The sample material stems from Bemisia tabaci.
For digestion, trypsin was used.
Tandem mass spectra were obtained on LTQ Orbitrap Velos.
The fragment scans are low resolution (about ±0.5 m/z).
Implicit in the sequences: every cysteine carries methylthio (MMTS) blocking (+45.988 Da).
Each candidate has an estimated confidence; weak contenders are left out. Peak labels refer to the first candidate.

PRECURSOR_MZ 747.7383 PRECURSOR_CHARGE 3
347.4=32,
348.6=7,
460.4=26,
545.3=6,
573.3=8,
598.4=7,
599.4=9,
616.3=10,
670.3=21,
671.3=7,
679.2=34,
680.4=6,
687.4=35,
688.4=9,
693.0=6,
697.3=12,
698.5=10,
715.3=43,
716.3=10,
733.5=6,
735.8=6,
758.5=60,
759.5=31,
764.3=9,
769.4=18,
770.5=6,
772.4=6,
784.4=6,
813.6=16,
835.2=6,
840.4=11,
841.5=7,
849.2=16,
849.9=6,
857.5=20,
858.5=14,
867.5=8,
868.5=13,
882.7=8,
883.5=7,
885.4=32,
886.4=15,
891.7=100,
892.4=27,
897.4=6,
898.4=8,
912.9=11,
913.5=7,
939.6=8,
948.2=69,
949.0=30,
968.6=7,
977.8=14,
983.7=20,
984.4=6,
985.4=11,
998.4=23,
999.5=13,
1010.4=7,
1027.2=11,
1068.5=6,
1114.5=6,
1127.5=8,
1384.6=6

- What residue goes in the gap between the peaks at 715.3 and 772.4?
  A gap of 57.1 fits glycine (G), residue mass 57.0.

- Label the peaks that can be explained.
  460.4,y4
545.3,b5
573.3,y5
616.3,b6
679.2,y12^2+
687.4,y6
688.4,y6 isotope
693.0,b13^2+
697.3,b7-18
715.3,b7
716.3,b7 isotope
733.5,b14-18^2+
758.5,y7
759.5,y7 isotope
764.3,y14^2+
772.4,b8
813.6,y15^2+
835.2,b16^2+
849.2,y16^2+
857.5,y8
858.5,y8 isotope
867.5,b9-18
868.5,b9-17
885.4,b9
886.4,b9 isotope
891.7,b17^2+
912.9,y17^2+
948.2,b18^2+
977.8,y18^2+
983.7,b19^2+
985.4,y9
998.4,b10
999.5,b10 isotope
1027.2,y19^2+
1114.5,y10
1127.5,b11
1384.6,b13

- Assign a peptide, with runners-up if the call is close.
  STVEQAVGLIEEQVANLIAEK (confidence 0.99)

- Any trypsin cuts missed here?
  Count: 0.

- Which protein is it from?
  K Homology domain-containing protein (BEMITA_LOCUS978, A0A9P0EW62), residues 988 to 1008.